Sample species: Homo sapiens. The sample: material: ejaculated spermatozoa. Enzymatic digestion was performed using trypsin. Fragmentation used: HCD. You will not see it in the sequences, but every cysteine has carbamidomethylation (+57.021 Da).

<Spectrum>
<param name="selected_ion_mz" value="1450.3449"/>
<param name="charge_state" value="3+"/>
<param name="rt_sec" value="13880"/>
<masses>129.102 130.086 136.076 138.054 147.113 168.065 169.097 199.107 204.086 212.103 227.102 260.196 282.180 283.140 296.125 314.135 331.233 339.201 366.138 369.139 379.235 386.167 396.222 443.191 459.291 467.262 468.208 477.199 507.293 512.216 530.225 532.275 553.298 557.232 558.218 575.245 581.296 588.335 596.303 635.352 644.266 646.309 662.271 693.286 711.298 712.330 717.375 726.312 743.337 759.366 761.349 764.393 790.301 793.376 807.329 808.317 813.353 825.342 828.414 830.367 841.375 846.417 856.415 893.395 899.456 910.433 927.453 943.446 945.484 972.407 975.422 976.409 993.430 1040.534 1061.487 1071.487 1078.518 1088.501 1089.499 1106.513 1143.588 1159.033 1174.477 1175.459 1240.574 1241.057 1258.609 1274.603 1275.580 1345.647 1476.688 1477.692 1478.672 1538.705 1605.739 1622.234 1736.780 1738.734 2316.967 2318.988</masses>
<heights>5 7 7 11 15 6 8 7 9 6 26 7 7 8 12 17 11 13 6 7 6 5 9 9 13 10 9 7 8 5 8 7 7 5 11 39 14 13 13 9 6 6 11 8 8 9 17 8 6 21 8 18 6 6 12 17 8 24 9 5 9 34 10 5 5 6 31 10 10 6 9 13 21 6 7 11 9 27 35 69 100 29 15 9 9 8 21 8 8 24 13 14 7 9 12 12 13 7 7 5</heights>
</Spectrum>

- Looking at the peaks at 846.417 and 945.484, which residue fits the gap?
  For a gap of 99.067, the match is valine (V), with residue mass 99.068.

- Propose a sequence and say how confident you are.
  YSPESFNPALPAPIQQEYPSGPEIMEMSDPTVEEEQALK
Certainty: 0.99
Competing matches: none

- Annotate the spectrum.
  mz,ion
129.102,y1-H2O
130.086,y1-NH3
136.076,immonium Y
147.113,y1
169.097,internal PA
199.107,internal PT
212.103,internal NP
227.102,internal PE
260.196,y2
282.180,internal PAL
283.140,internal NPA
296.125,internal SPE-H2O
314.135,internal SPE
331.233,y3
339.201,internal PIQ
379.235,internal PALP
386.167,internal QQE
396.222,internal NPAL
459.291,y4
467.262,internal PIQQ
468.208,internal PSGPE
477.199,b4
507.293,internal PAPIQ
575.245,internal PESFN
581.296,internal PSGPEI
588.335,y5
596.303,internal PIQQE
635.352,internal PAPIQQ
693.286,b6-H2O
711.298,b6
717.375,y6
759.366,internal PIQQEY
807.329,b7-H2O
808.317,b7-NH3
825.342,b7
828.414,y7-H2O
846.417,y7
945.484,y8
975.422,b9-H2O
976.409,b9-NH3
993.430,b9
1078.518,a10
1088.501,b10-H2O
1089.499,b10-H2O iso1
1106.513,b10
1143.588,y10
1159.033,y21^2
1240.574,y22^2
1258.609,y11
1274.603,b12
1345.647,y12
1476.688,y13
1477.692,y13 iso1
1605.739,y14
1736.780,y15

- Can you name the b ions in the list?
  b4, b6, b7, b9, b10 and b12.

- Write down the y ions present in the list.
  y1, y2, y3, y4, y5, y6, y7, y8, y10, y11, y12, y13, y14, y15, y21 and y22.

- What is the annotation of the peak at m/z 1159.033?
  The ion y21^2 gives the peak at m/z 1159.033; it corresponds to the last 21 residues (PSGPEIMEMSDPTVEEEQALK), charge 2+.

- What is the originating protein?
  Radial spoke head protein 6 homolog A (RSPH6A, Q9H0K4), residues 652 to 690.